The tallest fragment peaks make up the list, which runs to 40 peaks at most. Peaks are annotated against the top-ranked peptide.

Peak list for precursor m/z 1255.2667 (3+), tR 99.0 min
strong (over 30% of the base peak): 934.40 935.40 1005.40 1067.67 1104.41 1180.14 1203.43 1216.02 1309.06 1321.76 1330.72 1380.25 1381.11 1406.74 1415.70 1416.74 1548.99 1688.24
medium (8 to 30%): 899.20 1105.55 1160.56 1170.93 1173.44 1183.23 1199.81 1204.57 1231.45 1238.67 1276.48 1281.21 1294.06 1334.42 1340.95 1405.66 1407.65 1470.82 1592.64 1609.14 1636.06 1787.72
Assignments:
m/z 934.40: y_8
m/z 1005.40: y_9 +A
m/z 1104.41: y_10 +V
m/z 1203.43: y_11 +V
m/z 1405.66: y_13 +AM
m/z 1067.67: y_19^2
m/z 1548.99: y_26^2
m/z 1592.64: y_27^2 +S
m/z 1636.06: y_28^2 +S
m/z 1180.14: b_20^2
m/z 1216.02: b_21^2 +A
m/z 1281.21: b_22^2 +M
m/z 1330.72: b_23^2 +V
m/z 1380.25: b_24^2 +V
m/z 1415.70: b_25^2 +A
m/z 1170.93: b_20-H2O^2
m/z 935.40: y_8 13C
m/z 1105.55: y_10 13C
m/z 1204.57: y_11 13C
Peptide: DSYGASSPWC(cam)DYQLRPNFTIAMVVAPELFTAEK - 0.90
Modifications: carbamidomethylation on C10
Elemental formula: C170H251N41O52S2
Error: +2.2 ppm
Matched intensity: 60%
Cleavages seen: 10 of 32

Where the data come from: Proteolysis: trypsin. The data were collected using CID fragmentation. Fragments were measured at unit resolution, so match them within 0.5 m/z.